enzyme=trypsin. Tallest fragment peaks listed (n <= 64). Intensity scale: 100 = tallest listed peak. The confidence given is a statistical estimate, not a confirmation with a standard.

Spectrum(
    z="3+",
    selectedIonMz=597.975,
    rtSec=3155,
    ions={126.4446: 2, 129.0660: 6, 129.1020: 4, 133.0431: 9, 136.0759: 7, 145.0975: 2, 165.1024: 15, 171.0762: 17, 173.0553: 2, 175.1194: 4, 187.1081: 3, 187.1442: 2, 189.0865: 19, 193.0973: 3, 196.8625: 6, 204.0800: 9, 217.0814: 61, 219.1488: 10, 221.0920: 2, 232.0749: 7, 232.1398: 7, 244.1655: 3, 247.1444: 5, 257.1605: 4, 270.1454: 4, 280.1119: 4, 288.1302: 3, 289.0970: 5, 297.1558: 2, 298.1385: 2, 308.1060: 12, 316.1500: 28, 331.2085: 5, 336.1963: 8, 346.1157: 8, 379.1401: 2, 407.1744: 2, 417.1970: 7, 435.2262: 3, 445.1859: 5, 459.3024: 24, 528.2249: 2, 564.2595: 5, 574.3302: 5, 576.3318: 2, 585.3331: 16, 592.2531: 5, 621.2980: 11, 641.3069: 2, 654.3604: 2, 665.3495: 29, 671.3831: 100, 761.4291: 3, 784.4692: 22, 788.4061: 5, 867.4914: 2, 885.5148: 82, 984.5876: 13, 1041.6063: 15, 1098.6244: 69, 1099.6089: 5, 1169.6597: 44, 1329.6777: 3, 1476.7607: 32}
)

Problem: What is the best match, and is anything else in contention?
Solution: TDVFC[Carbamidomethyl]AGGVTLPDKVGR [99%]

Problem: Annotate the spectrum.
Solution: int AG = 129.0660; imm(C(cam)) = 133.0431; y1 = 175.1194; a2 = 189.0865; int C[Carbamidomethyl]A-CO = 204.0800; b2 = 217.0814; int VF-CO = 219.1488; int C[Carbamidomethyl]A = 232.0749; y2 = 232.1398; int VF = 247.1444; int FC[Carbamidomethyl]-CO = 280.1119; int C[Carbamidomethyl]AG = 289.0970; b3-H2O = 298.1385; int FC[Carbamidomethyl] = 308.1060; b3 = 316.1500; y3 = 331.2085; y6++ = 336.1963; int C[Carbamidomethyl]AGG = 346.1157; int FC[Carbamidomethyl]A = 379.1401; int VFC[Carbamidomethyl] = 407.1744; y4 = 459.3024; y5 = 574.3302; y12-H2O++ = 576.3318; y12++ = 585.3331; y6-NH3 = 654.3604; y13++ = 665.3495; y6 = 671.3831; y7 = 784.4692; y8 = 885.5148; y9 = 984.5876; y10 = 1041.6063; y11 = 1098.6244; y12 = 1169.6597; y14 = 1476.7607

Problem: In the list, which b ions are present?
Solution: b2 and b3.

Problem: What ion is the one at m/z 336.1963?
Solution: The ion at m/z 336.1963 is y6++, corresponding to the last 6 residues (PDKVGR), charge 2+.